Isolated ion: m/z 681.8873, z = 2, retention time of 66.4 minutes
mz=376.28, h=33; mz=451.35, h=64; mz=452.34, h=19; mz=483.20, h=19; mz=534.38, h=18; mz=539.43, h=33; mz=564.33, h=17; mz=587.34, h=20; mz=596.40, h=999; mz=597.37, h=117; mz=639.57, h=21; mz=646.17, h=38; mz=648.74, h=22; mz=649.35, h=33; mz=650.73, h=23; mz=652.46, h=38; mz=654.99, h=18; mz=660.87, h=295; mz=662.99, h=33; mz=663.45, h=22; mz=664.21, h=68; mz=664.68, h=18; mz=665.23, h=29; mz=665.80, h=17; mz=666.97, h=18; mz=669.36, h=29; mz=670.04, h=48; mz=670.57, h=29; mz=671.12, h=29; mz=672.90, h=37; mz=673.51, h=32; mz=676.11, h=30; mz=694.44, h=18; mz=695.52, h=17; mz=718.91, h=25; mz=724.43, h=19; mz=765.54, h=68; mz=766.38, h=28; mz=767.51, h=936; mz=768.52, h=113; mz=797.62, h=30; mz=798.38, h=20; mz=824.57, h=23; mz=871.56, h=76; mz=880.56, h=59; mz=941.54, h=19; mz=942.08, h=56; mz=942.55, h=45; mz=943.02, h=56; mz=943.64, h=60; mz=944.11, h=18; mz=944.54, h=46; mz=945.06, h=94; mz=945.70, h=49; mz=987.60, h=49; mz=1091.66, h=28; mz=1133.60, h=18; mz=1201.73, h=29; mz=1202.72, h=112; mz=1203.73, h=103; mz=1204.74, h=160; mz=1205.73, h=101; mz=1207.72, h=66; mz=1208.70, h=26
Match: (+304.21)-AYLDIPNPR (very high, 99%)
Bond coverage: 6 of 8; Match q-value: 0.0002; Protein's organism: Homo sapiens; Observed mass: 1361.760 Da; Residues whose order the peaks leave open: P6-N7, P8-R9
Matched peaks:
| m/z | ion |
|---|---|
| 376.28 | b1 |
| 539.43 | b2 |
| 596.40 | y5 |
| 597.37 | y5 isotope |
| 652.46 | b3 |
| 672.90 | parent-H2O^2 |
| 767.51 | b4 |
| 768.52 | b4 isotope |
| 824.57 | y7 |
| 880.56 | b5 |
| 987.60 | y8 |
| 1091.66 | b7 |

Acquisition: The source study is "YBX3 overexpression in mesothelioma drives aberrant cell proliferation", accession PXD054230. The sample originates from Homo sapiens. Sample conditions: material: cultured cells; extract: OOPS interface (RNA-bound proteins); mixed conditions: mesothelioma patient-derived cell lines 7T, 8T, 13T and healthy primary control cells. Enzymatic digestion was performed using trypsin. Instrument and fragmentation method: Orbitrap Fusion Lumos, CID. MS2 resolution: low (0.5 m/z tolerance).